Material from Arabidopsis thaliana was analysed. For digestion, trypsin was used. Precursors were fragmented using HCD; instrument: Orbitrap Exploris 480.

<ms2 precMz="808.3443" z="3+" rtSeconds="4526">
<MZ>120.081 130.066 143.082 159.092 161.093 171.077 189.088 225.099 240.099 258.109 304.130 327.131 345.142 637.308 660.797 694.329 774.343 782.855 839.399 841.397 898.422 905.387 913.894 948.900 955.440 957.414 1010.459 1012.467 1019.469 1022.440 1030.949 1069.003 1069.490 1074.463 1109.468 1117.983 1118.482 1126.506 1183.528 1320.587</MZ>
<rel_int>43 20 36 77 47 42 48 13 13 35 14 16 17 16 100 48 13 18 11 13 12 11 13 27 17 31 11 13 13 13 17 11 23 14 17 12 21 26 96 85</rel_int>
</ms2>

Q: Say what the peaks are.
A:
ion	m/z
y16^2	660.80
y15	1183.53
y16	1320.59
b2	189.09
y8	694.33
a2	161.09
imm F	120.08
b2-H2O	171.08
b3-H2O	258.11
y21^2	957.41
y21-NH3^2	948.90
y14	1126.51
y13	1069.49
y24^2 M+1	1118.48
y18^2	782.86
b4-H2O	345.14
y22^2	1030.95
y11	955.44
y7	637.31
y23^2	1074.46
y20^2	913.89
y9	841.40
y22-NH3^2	1022.44
y18-NH3^2	774.34
y12	1012.47
y24^2	1117.98
y10	898.42
y20-NH3^2	905.39
y19^2	839.40

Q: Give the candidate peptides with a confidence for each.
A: STSSFSC[+45.9877]LSR[+0.9840]HGGGGGGFGGGGFGSR
Assignment confidence: 90%

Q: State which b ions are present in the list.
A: b2.

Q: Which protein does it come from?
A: Keratin, type II cytoskeletal 2 epidermal (KRT2, P35908, Homo sapiens), residues 36 to 61.

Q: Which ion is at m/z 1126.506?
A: m/z 1126.506 is labelled y14, which refers to the last 14 residues (GGGGGFGGGGFGSR), charge 1+.

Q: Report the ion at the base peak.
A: The m/z 660.797 peak is y16^2, meaning the last 16 residues (HGGGGGGFGGGGFGSR), charge 2+.